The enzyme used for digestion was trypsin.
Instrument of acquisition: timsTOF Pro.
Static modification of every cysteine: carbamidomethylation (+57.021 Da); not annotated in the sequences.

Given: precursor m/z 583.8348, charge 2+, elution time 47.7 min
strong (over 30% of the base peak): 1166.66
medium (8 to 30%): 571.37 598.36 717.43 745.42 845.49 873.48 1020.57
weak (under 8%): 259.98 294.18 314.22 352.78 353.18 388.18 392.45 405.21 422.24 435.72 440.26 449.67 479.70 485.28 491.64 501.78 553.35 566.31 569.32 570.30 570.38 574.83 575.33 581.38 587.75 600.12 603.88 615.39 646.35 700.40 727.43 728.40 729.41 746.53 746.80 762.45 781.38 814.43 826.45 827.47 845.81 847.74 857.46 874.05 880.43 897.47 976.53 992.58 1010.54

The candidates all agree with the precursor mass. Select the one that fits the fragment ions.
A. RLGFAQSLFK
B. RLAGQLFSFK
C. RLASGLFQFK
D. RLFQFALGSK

Pick C, RLASGLFQFK. The b and y ion matches total 4 for A, 5 for B, 10 for C and 2 for D.

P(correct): 99%
Identified fragments:
294.18  y2
422.24  y3
569.32  y4
826.45  y7
897.47  y8
1010.54  y9
485.28  b5
598.36  b6
745.42  b7
873.48  b8
1020.57  b9
405.21  y3-NH3
880.43  y8-NH3
727.43  b7-H2O
728.40  b7-NH3
501.78  b9-H2O++
845.49  a8
574.83  p-H2O++
575.33  p-NH3++
1166.66  p